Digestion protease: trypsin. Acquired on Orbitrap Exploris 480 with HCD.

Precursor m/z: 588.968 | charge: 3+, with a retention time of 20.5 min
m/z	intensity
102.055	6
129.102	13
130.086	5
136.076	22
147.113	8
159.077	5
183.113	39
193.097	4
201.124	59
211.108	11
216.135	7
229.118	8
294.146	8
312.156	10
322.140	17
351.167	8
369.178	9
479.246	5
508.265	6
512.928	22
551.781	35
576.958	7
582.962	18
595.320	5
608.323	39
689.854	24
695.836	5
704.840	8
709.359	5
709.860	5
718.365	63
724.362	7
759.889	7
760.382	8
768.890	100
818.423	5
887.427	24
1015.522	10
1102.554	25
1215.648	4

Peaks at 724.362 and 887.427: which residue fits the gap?
The interval measures 163.065 and matches tyrosine (Y), residue mass 163.063.

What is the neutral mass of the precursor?
The expression (m/z − 1.00728) × 3 evaluates to 1763.882 Da.

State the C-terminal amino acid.
Residue: lysine (K).

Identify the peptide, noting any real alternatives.
EVTGYISKYERYEK, probability 99%

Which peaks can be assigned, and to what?
768.89 is y12++, 718.37 is y11++, 201.12 is a2, 608.32 is y9++, 551.78 is y8++, 1102.55 is y8, 689.85 is y10++, 887.43 is y6, 136.08 is imm Y, 512.93 is y12+++, 582.96 is p-H2O+++, 322.14 is internal TGY, 129.10 is y1-H2O, 211.11 is b2-H2O, 312.16 is b3-H2O, 1015.52 is y7, 369.18 is b4-H2O, 147.11 is y1, 229.12 is b2, 760.38 is y12-NH3++, 216.14 is internal SK, 724.36 is y5, 759.89 is y12-H2O++, 102.06 is a1, 508.27 is y7++, 709.86 is y11-H2O++ 13C, 818.42 is y13++, 479.25 is y11+++, 709.36 is y11-H2O++, 595.32 is y4, 159.08 is internal TG, 130.09 is y1-NH3, 1215.65 is y9